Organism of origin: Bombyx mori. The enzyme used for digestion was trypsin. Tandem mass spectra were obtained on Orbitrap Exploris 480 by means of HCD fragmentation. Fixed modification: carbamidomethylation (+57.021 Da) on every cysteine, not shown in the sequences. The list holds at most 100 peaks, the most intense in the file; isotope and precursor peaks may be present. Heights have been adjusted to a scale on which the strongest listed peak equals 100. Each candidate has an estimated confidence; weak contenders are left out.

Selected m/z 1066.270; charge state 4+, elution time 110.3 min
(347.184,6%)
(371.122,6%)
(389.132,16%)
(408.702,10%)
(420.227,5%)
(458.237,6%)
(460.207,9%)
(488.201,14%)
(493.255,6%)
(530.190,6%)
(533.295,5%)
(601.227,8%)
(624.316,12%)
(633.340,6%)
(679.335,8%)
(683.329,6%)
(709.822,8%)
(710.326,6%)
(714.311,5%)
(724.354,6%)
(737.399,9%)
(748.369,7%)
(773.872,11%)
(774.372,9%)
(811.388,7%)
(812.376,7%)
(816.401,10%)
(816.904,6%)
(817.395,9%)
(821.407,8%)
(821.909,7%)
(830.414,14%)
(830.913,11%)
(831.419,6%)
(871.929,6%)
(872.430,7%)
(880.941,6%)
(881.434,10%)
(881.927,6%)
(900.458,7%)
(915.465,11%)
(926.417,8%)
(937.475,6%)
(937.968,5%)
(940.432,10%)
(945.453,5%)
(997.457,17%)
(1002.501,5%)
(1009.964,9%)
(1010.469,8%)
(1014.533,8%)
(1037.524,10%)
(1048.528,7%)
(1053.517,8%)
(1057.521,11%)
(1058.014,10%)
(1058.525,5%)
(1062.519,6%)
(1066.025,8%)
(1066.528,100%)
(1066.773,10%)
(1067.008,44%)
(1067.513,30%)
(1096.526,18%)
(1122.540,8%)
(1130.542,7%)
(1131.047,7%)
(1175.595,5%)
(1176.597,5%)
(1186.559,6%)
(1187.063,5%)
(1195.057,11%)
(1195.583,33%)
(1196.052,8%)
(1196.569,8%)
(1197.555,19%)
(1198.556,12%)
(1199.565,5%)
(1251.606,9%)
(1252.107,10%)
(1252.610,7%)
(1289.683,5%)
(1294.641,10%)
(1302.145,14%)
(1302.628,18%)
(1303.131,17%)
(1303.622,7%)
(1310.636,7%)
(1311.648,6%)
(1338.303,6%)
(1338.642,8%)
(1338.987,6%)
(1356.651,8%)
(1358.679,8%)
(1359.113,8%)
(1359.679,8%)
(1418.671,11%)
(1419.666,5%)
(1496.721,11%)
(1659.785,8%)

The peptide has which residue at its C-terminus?
Arginine [R].

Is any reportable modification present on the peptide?
Modifications to report: none.

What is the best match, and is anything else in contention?
HLNQWHVVCEDKLTIEQIEQEANHICHYLGFSSAR (99%)

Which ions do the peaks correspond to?
1197.555 [y10]; 830.414 [b13^2]; 1198.556 [y10 isotope]; 624.316 [y6]; 830.913 [b13^2 isotope]; 915.465 [b7]; 1057.521 [b17-17^2]; 1195.057 [y20^2]; 773.872 [b12^2]; 408.702 [b6^2]; 816.401 [b6]; 1058.014 [b17-17^2 isotope]; 1252.107 [y21^2 isotope]; 1037.524 [y9]; 774.372 [b12^2 isotope]; 1251.606 [y21^2]; 1009.964 [y17^2]; 737.399 [y7]; 709.822 [b11^2]; 1014.533 [b8]; 1358.679 [y23^2]; 821.407 [b13-18^2]; 679.335 [b5]; 1010.469 [y17^2 isotope]; 872.430 [b14-17^2]; 1131.047 [y19^2 isotope]; 900.458 [y8]; 1310.636 [y11]; 1252.610 [y21^2 2nd isotope]; 1130.542 [y19^2]; 821.909 [b13-18^2 isotope]; 937.475 [b15^2]; 880.941 [b14^2]; 710.326 [b11^2 isotope]; 493.255 [b4]; 347.184 [b3-18]; 871.929 [b14-18^2]; 1186.559 [y20-17^2]; 458.237 [b7^2]; 831.419 [b13^2 2nd isotope]; 724.354 [y12^2]; 1311.648 [y11 isotope]; 1199.565 [y10 2nd isotope]; 937.968 [b15^2 isotope]; 945.453 [y16^2]; 420.227 [y4]; 1187.063 [y20-17^2 isotope]

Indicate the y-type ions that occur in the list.
y4, y6, y7, y8, y9, y10, y11, y12, y16, y17, y19, y20, y21 and y23.

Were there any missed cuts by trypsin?
1 found, after K12.

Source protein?
Serine protease nudel (692672, A0A8R2C6P3), residues 1387 to 1421 (other genes whose proteins hold it: 1).

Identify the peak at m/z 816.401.
The peak at m/z 816.401 comes from b6, that is, the first 6 residues (HLNQWH), charge 1+.